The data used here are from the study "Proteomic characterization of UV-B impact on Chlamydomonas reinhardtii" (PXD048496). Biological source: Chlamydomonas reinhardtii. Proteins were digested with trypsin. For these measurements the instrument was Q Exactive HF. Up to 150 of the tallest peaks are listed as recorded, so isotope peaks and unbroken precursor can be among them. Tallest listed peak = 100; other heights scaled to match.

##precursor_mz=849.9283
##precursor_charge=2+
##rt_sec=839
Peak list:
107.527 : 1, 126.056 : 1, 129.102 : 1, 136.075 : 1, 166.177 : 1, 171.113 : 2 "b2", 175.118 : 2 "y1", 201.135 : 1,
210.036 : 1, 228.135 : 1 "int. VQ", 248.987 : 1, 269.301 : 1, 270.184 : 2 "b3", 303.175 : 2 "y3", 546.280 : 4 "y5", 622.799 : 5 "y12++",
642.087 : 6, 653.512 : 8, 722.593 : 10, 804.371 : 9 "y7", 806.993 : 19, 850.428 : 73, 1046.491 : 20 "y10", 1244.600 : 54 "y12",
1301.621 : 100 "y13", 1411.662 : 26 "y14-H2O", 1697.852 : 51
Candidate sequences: {"VAVQGPTGGKEEGWGAR": "99%"}
Modified residues: none
Explained intensity: 57%
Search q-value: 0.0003
From protein: AIG1-type G domain-containing protein (CHLRE_17g734300v5, A0A2K3CR90)
Protein positions: 815-831
Order taken from the database: V1-A2, P6-T7, G8-K10, G13-W14, G15-A16